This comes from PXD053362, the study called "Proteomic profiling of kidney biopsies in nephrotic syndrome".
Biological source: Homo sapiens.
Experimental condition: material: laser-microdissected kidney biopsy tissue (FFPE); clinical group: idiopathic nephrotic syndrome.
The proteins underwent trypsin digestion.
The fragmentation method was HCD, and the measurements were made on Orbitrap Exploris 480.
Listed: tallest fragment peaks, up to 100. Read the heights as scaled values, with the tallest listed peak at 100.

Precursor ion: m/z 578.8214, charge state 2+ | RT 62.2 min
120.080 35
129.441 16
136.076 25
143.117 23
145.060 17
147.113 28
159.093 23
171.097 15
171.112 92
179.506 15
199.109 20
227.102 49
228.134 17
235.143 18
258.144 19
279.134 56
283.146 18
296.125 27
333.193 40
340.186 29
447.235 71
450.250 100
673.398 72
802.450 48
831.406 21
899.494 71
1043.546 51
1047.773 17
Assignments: 147.11 = y1, 333.19 = y2, 447.24 = y3, 673.40 = y5, 802.45 = y6, 899.49 = y7, 450.25 = y7^2, 1043.55 = y9, 171.11 = b2, 258.14 = b3, 143.12 = a2, 145.06 = int(GS), 199.11 = int(PE-CO), 227.10 = int(PE), 228.13 = int(IN), 340.19 = int(PEL), 159.09 = W immonium
Candidate sequences: {"LGSPELINWK": "99%"}
Mods: none; Explained intensity: 74%; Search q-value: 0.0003; Protein match: Glycine N-acyltransferase (GLYAT, Q6IB77); Location: 90-99; Neutral mass: 1155.628 Da